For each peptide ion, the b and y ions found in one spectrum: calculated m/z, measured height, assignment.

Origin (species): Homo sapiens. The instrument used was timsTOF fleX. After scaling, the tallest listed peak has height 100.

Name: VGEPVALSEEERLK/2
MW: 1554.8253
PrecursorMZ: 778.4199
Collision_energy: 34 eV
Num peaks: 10
416.298 59 y3
482.261 29 b5
545.341 100 y4
553.298 63 b6
666.382 73 b7
674.383 37 y5
890.458 67 y7
1003.542 26 y8
1074.579 71 y9
1270.700 38 y11

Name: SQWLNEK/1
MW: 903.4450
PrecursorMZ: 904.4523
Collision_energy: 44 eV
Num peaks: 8
276.155 30 y2
390.198 100 y3
402.177 73 b3
503.282 45 y4
515.261 28 b4
629.304 52 b5
689.362 37 y5
758.347 28 b6

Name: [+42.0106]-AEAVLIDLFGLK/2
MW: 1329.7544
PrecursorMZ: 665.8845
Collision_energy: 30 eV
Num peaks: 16
243.098 84 b2
314.135 93 b3
317.218 34 y3
413.203 84 b4
464.287 30 y4
526.287 39 b5
577.371 29 y5
639.371 35 b6
692.398 61 y6
754.398 7 b7
805.482 100 y7
867.482 20 b8
918.566 70 y8
1017.634 27 y9
1071.572 30 b10
1088.671 11 y10

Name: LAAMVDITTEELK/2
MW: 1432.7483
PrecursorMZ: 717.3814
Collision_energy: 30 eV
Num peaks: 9
387.206 71 b4
486.274 73 b5
619.330 42 y5
720.377 69 y6
833.461 47 y7
948.488 100 y8
1047.557 59 y9
1249.634 65 y11
1287.650 70 b12

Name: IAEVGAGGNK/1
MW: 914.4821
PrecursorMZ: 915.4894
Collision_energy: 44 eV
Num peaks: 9
375.199 100 y4
446.236 65 y5
503.257 45 y6
541.298 72 b6
598.320 91 b7
602.326 85 y7
655.341 70 b8
731.368 38 y8
769.384 100 b9

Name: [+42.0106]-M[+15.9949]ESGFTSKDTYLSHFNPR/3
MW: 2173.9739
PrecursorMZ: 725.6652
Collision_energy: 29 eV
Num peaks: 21
319.096 67 b2
386.215 29 y3
463.149 37 b4
533.283 62 y4
567.788 62 y9^2
571.737 51 b10^2
610.218 38 b5
670.342 29 y5
711.265 43 b6
732.865 85 y12^2
757.374 41 y6
783.389 38 y13^2
885.434 55 y15^2
895.391 34 b15^2
928.950 86 y16^2
952.412 31 b16^2
993.471 100 y17^2
1033.521 21 y8
1041.419 24 b9
1134.569 36 y9
1249.596 17 y10